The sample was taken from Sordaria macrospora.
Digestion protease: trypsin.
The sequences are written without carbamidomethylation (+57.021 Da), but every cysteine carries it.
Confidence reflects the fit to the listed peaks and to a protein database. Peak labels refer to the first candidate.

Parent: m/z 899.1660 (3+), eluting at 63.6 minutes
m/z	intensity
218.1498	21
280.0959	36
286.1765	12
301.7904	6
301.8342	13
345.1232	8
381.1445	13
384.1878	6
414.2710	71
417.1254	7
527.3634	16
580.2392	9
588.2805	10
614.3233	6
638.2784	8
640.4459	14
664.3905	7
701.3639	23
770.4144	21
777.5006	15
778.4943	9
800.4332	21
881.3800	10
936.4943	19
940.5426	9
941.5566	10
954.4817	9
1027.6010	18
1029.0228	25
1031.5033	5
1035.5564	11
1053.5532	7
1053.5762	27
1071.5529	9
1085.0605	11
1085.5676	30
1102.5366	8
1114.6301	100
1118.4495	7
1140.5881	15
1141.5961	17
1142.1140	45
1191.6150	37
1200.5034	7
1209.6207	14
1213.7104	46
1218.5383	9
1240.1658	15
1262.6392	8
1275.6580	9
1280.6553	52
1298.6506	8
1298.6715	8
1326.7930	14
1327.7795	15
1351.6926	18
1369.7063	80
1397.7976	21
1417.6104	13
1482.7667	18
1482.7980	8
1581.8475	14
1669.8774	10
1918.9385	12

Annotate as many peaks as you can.
218.1498 [y2]; 414.2710 [y4]; 527.3634 [y5]; 640.4459 [y6]; 777.5006 [y7]; 1027.6010 [y9]; 1114.6301 [y10]; 1213.7104 [y11]; 1326.7930 [y12]; 1397.7976 [y13]; 286.1765 [b3]; 770.4144 [b7]; 954.4817 [b9]; 1053.5762 [b10]; 1140.5881 [b11]; 614.3233 [b12^2]; 1298.6715 [b13]; 1369.7063 [b14]; 1482.7980 [b15]; 1581.8475 [b16]; 1085.0605 [b21^2]; 1141.5961 [b22^2]; 936.4943 [b9-H2O]; 1035.5564 [b10-H2O]; 1209.6207 [b12-H2O]; 1280.6553 [b13-H2O]; 1351.6926 [b14-H2O]

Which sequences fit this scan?
1. TAIVDRNPSVSSAALVSSYHLLPVAK [near certain]

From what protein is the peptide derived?
Coatomer subunit gamma (SMACR_05435, A0A8S8ZPL8), residues 142 to 167.